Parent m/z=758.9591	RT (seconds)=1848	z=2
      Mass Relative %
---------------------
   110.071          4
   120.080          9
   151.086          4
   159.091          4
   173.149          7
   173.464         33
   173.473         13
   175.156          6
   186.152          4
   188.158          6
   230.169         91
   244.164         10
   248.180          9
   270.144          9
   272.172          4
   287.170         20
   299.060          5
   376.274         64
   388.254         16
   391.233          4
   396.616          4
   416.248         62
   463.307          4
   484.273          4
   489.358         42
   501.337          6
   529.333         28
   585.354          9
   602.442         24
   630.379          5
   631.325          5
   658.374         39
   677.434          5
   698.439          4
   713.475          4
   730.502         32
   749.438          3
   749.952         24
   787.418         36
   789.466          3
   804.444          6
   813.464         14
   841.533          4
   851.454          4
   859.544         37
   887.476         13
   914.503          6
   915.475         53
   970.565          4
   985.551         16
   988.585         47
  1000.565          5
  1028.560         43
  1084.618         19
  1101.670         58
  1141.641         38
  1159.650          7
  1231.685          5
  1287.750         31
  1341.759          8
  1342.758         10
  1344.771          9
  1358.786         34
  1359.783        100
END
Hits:
1) (+229.16)-WLEEQILK(+229.16) [0.99]
Molecular formula: C66[13C]8H119N13[15N]2O18 | Theoretical neutral mass: 1515.9067 Da | Share of listed intensity explained: 63% | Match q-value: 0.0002 | From protein: nicotinate phosphoribosyltransferase (CTHT_0058370, G0SCT6) | Location: 59-66 | Stretches of unproven order: none
Annotated peaks: whole tag = 230.169, y1+ = 376.274, b1+ = 416.248, y7+ = 1101.670, b5+ = 915.475, y6+ = 988.585, b6+ = 1028.560, y2+ = 489.358, b3+ = 658.374, b7+ = 1141.641, y5+ = 859.544, b4+ = 787.418, y4+ = 730.502, b2+ = 529.333, p-H2O++ = 749.952, y3+ = 602.442, a1+ = 388.254, a5+ = 887.476, a2+ = 501.337, a3+ = 630.379, a6+ = 1000.565, y4-NH3+ = 713.475, int. EQIL = 484.273, immonium W = 159.091, y5-H2O+ = 841.533

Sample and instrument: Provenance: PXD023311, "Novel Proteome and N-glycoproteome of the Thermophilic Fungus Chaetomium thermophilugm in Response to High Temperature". Species of origin: Thermochaetoides thermophila. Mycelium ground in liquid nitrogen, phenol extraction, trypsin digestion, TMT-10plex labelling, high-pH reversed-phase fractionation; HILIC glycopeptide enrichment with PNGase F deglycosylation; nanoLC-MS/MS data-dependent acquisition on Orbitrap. Sample details: strain: CGMCC 3.17990; material: mycelium; medium: CCM medium; time: 3 days growth; temperature: 30, 50 and 55 °C mixed in one TMT set; fraction: 3. Digestion enzyme: trypsin. MS instrument: Q Exactive Plus | fragmentation: HCD.